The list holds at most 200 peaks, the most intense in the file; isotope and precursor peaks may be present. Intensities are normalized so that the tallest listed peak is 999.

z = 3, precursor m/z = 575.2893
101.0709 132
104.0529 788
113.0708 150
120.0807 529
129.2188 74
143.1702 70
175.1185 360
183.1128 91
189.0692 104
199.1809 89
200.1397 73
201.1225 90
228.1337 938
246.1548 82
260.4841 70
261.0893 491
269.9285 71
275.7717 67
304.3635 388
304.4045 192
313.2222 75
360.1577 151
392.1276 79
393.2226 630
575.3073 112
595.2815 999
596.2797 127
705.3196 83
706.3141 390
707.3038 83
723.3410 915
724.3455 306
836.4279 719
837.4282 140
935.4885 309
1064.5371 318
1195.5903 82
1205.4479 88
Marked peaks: {"175.1185": "y1 +R", "246.1548": "y2 +A", "393.2226": "y3 +F", "595.2815": "y5 +SD", "723.3410": "y6 +Q", "836.4279": "y7 +I", "935.4885": "y8 +V", "1064.5371": "y9 +E", "1195.5903": "y10 +M", "228.1337": "b3 +GGI", "705.3196": "y6-18", "706.3141": "y6-17", "200.1397": "a3", "189.0692": "int GM", "261.0893": "int ME", "360.1577": "int MEV", "392.1276": "int MME", "101.0709": "Imm-Q", "104.0529": "Imm-M", "120.0807": "Imm-F", "596.2797": "y5 isotope", "724.3455": "y6 isotope", "837.4282": "y7 isotope"}
Call: GGIIGMMEVIQSDFAR
Certainty: 0.99
Formula: C74H122N20O23S2
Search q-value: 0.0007
Source protein: Methyltransferase domain-containing protein (PCOR1329_LOCUS35167, A0ABN9T3K1)
Measured neutral mass: 1722.846 Da
Residues whose order the peaks leave open: G1-I3, I4-M6, S12-D13

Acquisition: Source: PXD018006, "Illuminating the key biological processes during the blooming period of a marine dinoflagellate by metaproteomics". Taxonomy: Prorocentrum donghaiense. Sample conditions: material: cells (field phytoplankton); setting: coastal sea, dinoflagellate bloom area; extract: tryptic peptides, high-pH reversed-phase fraction. Enzyme: trypsin. The mass spectrometer used was Q Exactive HF, with HCD as the fragmentation method.